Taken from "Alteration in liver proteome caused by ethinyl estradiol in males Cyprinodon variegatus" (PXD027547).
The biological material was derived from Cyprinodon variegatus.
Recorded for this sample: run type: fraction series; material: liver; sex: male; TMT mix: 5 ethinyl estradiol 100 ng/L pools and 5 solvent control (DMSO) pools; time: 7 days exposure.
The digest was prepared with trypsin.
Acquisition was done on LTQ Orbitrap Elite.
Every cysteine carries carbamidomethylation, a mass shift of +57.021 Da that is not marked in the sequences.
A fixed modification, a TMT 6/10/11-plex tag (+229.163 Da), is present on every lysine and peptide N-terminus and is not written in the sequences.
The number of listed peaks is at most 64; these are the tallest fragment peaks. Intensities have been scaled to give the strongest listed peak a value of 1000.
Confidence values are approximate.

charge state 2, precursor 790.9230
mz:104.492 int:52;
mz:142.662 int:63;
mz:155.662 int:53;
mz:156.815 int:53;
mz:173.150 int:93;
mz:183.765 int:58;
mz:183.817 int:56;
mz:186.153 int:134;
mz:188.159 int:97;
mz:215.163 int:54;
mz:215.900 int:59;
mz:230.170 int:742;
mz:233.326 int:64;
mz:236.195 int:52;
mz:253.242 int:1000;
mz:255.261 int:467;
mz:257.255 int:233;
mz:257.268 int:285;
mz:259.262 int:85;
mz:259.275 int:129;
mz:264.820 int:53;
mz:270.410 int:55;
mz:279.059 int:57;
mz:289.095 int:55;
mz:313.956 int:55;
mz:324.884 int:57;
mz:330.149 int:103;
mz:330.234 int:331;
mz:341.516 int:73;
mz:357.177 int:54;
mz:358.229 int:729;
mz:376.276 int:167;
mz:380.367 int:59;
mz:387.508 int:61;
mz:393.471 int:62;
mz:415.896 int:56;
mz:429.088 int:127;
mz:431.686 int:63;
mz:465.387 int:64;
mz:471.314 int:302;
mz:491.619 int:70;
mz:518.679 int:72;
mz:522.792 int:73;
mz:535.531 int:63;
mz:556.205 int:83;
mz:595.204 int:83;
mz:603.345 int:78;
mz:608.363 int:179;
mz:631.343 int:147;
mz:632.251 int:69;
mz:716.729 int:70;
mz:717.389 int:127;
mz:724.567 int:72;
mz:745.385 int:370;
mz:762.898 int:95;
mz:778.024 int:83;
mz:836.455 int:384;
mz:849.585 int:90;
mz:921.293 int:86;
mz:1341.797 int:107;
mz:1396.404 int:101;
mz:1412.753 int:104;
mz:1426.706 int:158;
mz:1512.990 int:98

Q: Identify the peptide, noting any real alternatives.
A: QICNPMTMK
Confidence in the match: very strong
Alternative assignments: none

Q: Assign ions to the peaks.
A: 230.17 cleaved tag | 358.23 b(1) | 836.46 y(5) | 745.39 b(4) | 330.23 a(1) | 471.31 b(2) | 608.36 y(3) | 376.28 y(1) | 631.34 b(3) | 717.39 a(4) | 330.15 internal-PMT | 603.35 a(3)

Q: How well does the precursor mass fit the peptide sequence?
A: The theoretical m/z is 790.9218, which gives an error of +1.5 ppm.

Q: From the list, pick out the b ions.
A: b1, b2, b3 and b4.

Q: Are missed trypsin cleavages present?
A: Zero missed sites.